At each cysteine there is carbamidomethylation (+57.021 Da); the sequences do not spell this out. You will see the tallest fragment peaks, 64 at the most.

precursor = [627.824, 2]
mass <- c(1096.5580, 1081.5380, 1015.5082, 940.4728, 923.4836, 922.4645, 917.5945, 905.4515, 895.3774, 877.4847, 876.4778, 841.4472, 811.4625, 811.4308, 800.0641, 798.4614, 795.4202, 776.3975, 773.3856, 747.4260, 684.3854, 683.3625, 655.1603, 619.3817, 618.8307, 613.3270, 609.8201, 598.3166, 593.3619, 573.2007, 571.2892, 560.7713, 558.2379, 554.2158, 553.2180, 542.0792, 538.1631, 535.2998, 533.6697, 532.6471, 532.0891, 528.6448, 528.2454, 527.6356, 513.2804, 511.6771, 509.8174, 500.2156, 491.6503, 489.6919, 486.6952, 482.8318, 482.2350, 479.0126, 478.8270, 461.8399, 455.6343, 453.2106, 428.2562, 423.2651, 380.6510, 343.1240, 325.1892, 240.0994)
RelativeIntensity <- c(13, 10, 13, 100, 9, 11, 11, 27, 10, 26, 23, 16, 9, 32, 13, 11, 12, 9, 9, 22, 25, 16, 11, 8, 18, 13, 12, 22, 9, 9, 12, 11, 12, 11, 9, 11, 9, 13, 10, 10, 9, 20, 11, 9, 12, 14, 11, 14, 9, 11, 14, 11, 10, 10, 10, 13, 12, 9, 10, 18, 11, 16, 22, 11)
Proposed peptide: SAGVEQLM[Oxidation]YIK
Assignment confidence: 90%
Elemental formula: C55H91N13O18S; Theoretical neutral mass: 1253.6326 Da; Bonds covered: 4 of 10; Order not shown by the fragments: S1-A2, G3-V4, Q6-M8, Y9-K11
Identified fragments:
* 940.4728 = y7
* 811.4308 = y6
* 876.4778 = y7-CH4SO
* 423.2651 = y3
* 1096.5580 = y9
* 922.4645 = y7-H2O
* 619.3817 = y5-CH4SO

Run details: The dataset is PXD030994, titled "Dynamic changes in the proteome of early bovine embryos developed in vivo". The sample was obtained from Bos taurus. The study follows proteome changes across preimplantation development of bovine embryos produced in vivo in superovulated, inseminated donor cows. Pools of embryos at successive stages (8-12 cell, morula, compact morula, blastocyst in these runs) were compared by label-free spectral counting, with pairwise comparisons between consecutive stages. Protease: trypsin. The instrument in this experiment was timsTOF Pro.